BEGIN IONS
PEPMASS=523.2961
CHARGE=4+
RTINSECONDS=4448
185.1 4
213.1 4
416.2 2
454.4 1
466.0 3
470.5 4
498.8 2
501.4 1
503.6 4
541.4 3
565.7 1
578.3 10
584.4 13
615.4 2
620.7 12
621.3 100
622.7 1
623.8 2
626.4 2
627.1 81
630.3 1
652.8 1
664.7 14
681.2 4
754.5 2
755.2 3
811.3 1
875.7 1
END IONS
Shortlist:
* VLQEIFDMEKNIELLKK	firm, 99%
Mods: none
Bonds covered: 6 of 16
Precursor neutral mass: 2089.155 Da
Order not shown by the fragments: E4-I5, M8-K17
Fragment matches: {"416.2": "y10^3+", "681.2": "y11^2+", "754.5": "y12^2+", "503.6": "y12^3+", "584.4": "y14^3+", "627.1": "y15^3+", "664.7": "y16^3+", "213.1": "b2", "620.7": "y15-H2O^3+", "185.1": "a2", "578.3": "y14-H2O^3+ or y14-NH3^3+"}

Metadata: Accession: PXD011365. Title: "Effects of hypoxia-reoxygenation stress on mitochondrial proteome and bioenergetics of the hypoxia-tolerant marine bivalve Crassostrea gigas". The sample derives from Magallana gigas. Conditions of this sample: material: gill mitochondria. Protein digestion was performed with trypsin. Fragmentation | CID. Low-resolution MS/MS; allow 0.5 m/z on fragment masses.